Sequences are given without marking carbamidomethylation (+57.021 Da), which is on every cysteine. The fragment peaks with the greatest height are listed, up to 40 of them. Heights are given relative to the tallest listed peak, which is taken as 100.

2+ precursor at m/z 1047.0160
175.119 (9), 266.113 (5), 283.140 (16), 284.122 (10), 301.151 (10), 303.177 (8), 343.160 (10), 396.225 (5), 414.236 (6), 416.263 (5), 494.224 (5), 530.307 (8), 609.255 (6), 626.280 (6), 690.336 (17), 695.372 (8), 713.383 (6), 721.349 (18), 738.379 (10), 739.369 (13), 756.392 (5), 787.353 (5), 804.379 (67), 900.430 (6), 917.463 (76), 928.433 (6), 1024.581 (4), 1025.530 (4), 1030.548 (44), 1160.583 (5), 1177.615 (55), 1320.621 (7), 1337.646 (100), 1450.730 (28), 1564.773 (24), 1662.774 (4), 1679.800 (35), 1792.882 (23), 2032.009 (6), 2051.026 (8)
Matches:
1) EK(+43.01)LDNLCFIINCNLQR | 85%
Mods: carbamylation on K2 | Chemical formula: C88H145N27O28S2 | Monoisotopic mass: 2092.0194 Da | Error: -0.9 ppm | Matched intensity: 89% | Cleavages seen: 14 of 15 | Residues whose order the peaks leave open: E1-K2
Ions assigned: y1 = 175.12; y2 = 303.18; y3 = 416.26; y4 = 530.31; y5 = 690.34; y6 = 804.38; y7 = 917.46; y8 = 1030.55; y9 = 1177.62; y10 = 1337.65; y11 = 1450.73; y12 = 1564.77; y13 = 1679.80; y14 = 1792.88; b2 = 301.15; b3 = 414.24; b6 = 756.39; y6-NH3 = 787.35; y7-NH3 = 900.43; y9-NH3 = 1160.58; y10-NH3 = 1320.62; y13-NH3 = 1662.77; b2-H2O = 283.14; b2-NH3 = 284.12; b3-H2O = 396.23; b5-NH3 = 626.28; b6-H2O = 738.38; b6-NH3 = 739.37; int(LDN) = 343.16

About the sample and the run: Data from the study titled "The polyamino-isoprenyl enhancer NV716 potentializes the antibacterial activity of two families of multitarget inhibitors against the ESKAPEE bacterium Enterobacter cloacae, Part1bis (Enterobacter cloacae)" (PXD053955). The sample analysed here came from Enterobacter cloacae. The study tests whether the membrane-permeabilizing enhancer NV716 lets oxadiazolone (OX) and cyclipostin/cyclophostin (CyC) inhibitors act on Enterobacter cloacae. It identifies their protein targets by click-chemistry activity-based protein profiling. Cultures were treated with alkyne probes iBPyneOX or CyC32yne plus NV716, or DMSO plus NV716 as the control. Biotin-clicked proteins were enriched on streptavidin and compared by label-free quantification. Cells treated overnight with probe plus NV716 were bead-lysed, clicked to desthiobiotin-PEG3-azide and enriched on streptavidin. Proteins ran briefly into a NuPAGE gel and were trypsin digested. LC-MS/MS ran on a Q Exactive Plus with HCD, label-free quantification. Recorded for this sample: strain: ATCC 23355; material: cell lysate; extract: streptavidin enrichment of click-labelled proteins. Digestion of the proteins employed trypsin. Instrument = Q Exactive Plus. Fragment m/z values are singly charged equivalents where a charge could be assigned, and as recorded otherwise.